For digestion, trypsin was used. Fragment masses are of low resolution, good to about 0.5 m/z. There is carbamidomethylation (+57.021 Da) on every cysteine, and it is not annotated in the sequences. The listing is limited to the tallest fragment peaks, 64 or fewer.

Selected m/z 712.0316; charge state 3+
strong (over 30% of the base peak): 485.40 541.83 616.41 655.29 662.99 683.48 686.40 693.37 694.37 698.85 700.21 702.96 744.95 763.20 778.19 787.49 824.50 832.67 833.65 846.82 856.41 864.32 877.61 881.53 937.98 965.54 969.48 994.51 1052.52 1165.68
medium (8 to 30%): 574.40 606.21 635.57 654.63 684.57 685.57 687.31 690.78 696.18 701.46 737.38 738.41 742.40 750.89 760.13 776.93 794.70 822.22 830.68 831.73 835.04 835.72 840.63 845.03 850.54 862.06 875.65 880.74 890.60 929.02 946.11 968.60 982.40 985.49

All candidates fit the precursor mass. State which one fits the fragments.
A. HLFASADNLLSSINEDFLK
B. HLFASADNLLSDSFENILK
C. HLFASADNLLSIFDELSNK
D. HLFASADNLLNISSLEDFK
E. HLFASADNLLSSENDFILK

Answer: B
How many b and y ions does each candidate match? 13 for A, 18 for B, 10 for C, 12 for D and 14 for E.

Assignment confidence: secure, 99%
Explained peaks: {"485.40": "b9²⁺", "541.83": "b10²⁺", "616.41": "y5", "686.40": "b13²⁺", "742.40": "b7", "750.89": "b14-H2O²⁺", "760.13": "b14²⁺", "824.50": "b15²⁺", "833.65": "y15²⁺", "850.54": "y7", "856.41": "b8", "881.53": "b16²⁺", "929.02": "b17-H2O²⁺", "937.98": "b17²⁺", "965.54": "y8", "969.48": "b9", "985.49": "b18-H2O²⁺", "994.51": "b18²⁺", "1052.52": "y9", "1165.68": "y10"}